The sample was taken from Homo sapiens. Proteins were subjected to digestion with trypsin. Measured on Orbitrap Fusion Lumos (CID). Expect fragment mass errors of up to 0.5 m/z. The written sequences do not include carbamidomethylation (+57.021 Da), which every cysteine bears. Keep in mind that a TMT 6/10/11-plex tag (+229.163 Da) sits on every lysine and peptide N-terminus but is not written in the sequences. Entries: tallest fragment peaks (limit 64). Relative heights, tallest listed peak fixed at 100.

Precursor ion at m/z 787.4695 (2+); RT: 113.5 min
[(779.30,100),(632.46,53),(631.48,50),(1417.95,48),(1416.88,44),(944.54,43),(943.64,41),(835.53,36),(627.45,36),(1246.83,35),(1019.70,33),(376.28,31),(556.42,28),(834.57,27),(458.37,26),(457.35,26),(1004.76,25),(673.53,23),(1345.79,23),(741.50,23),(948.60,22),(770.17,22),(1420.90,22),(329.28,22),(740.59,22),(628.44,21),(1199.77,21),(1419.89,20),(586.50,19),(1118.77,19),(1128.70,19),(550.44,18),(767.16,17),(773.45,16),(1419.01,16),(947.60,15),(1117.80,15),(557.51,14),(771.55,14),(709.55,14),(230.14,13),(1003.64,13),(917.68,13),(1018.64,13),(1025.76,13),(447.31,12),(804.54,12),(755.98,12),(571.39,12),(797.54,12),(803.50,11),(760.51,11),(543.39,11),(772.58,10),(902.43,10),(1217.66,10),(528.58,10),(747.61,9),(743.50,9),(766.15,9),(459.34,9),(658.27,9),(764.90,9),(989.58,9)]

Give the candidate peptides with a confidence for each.
NNLSLGDALAK
Probability: 0.99
Other contenders: -

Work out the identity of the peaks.
* 376.28 = y1
* 447.31 = y2
* 458.37 = b2
* 459.34 = b2 M+1
* 543.39 = a3 or y3-NH3
* 571.39 = b3
* 631.48 = y4
* 658.27 = b4
* 771.55 = b5
* 803.50 = y6
* 943.64 = b7
* 1003.64 = y8

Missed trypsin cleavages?
None were missed.